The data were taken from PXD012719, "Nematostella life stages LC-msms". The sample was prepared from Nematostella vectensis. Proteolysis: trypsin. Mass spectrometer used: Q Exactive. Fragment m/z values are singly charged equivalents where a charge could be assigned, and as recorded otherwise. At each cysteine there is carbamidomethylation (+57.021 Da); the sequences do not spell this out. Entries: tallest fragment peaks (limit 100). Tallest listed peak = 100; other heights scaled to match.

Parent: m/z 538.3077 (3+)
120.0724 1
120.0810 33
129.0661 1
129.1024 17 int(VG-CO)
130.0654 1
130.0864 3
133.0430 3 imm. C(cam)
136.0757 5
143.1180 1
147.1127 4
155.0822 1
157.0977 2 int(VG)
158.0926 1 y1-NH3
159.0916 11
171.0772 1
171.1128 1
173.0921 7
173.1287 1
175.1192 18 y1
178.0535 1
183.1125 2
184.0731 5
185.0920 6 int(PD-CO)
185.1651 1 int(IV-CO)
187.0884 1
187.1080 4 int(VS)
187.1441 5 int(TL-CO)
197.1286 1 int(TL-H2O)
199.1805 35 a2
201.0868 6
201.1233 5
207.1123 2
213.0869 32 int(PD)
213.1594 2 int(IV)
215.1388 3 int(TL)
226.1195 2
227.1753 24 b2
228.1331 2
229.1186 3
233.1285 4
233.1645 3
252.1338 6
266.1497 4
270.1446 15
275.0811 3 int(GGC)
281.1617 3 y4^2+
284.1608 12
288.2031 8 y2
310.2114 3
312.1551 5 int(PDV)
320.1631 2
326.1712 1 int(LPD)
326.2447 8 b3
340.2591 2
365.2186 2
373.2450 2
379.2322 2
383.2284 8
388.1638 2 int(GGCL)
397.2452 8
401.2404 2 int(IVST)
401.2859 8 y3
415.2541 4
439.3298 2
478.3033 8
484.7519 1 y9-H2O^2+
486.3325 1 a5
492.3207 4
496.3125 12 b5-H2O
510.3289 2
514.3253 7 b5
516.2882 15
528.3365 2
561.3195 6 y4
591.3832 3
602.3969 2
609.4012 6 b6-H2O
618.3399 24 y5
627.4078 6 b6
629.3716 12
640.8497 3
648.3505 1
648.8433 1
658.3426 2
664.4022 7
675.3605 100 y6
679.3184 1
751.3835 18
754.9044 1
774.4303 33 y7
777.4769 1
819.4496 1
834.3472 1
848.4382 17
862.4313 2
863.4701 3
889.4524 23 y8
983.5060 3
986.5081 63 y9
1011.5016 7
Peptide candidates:
- LIVSTLPDVGGCLLR 99%
PTMs: only the fixed ones
Chemical formula: C71H125N19O21S
Mass error: -0.3 ppm
Matched intensity: 62%
Backbone bonds with an ion: 12 of 14
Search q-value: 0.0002
Organism: Nematostella vectensis
Precursor neutral mass: 1611.901 Da